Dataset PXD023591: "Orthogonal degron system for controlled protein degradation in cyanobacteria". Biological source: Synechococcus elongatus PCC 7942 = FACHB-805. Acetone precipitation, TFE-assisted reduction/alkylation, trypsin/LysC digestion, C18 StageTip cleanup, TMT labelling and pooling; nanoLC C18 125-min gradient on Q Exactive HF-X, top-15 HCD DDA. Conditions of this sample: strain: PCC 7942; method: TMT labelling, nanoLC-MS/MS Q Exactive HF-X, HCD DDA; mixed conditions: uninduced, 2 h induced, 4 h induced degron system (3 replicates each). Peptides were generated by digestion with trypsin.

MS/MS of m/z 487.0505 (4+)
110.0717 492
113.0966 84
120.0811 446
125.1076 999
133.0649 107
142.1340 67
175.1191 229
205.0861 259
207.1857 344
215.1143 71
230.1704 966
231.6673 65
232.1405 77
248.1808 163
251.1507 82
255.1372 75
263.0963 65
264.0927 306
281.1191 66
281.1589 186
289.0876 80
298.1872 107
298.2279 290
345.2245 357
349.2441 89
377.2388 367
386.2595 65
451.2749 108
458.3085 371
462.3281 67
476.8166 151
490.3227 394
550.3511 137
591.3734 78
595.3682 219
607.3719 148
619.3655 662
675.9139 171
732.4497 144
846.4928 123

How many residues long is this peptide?
The peptide has 12 residues.

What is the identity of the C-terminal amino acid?
R (arginine).

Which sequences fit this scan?
[+229.1629]-FIELNFK[+229.1629]HLLGR - 0.99

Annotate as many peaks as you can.
110.0717: imm H, 120.0811: imm F, 175.1191: y1, 215.1143: y2-NH3, 230.1704: whole tag, 232.1405: y2, 251.1507: int(HL), 298.1872: y5²⁺, 345.2245: y3, 349.2441: a1, 377.2388: b1, 458.3085: y4, 462.3281: a2, 476.8166: y6²⁺, 490.3227: b2, 550.3511: y7²⁺, 591.3734: a3, 595.3682: y5, 607.3719: y8²⁺, 619.3655: b3, 675.9139: b7²⁺, 732.4497: b4, 846.4928: b5